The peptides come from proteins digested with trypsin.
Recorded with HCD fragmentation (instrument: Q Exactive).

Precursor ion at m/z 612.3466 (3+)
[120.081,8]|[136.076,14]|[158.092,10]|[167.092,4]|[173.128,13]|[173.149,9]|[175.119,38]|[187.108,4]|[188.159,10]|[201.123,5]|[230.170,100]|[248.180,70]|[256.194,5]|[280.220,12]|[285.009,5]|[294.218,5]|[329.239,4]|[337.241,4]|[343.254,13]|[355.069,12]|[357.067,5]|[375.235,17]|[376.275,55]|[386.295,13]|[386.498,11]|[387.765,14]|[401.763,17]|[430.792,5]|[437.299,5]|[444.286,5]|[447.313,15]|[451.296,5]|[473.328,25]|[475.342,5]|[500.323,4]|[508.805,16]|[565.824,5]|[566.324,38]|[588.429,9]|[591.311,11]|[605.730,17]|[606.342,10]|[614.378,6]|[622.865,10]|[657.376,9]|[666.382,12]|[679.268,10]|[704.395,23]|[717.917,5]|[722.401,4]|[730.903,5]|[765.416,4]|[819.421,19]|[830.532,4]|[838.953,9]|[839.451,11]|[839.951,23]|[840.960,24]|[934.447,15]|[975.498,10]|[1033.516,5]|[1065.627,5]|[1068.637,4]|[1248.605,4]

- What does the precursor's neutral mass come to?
  Take the m/z, subtract 1.00728, multiply what remains by 3, and you get 1834.018 Da.

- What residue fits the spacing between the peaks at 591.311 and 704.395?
  They sit 113.084 apart, and that matches leucine or isoleucine (L/I) (residue mass 113.084).

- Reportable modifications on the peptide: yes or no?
  Yes (a TMT 6/10/11-plex tag on the N-terminus and a TMT 6/10/11-plex tag on K1).

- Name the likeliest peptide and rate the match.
  [+229.1629]-K[+229.1629]NTVDDISESLR
Chance of being right: 99%

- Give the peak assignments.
  y1-NH3	158.092
y1	175.119
tag ion	230.170
b1 2+	294.218
y3	375.235
b3 2+	401.763
b4 2+	451.296
b5 2+	508.805
b6 2+	566.324
y5	591.311
parent-H2O 3+	606.342
b7 2+	622.865
b8-H2O 2+	657.376
b8 2+	666.382
y6	704.395
b9 2+	730.903
b10-H2O 2+	765.416
y7	819.421
y8	934.447
y9	1033.516
y11	1248.605

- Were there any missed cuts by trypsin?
  The missed-cleavage count is 1, with no cut after K1.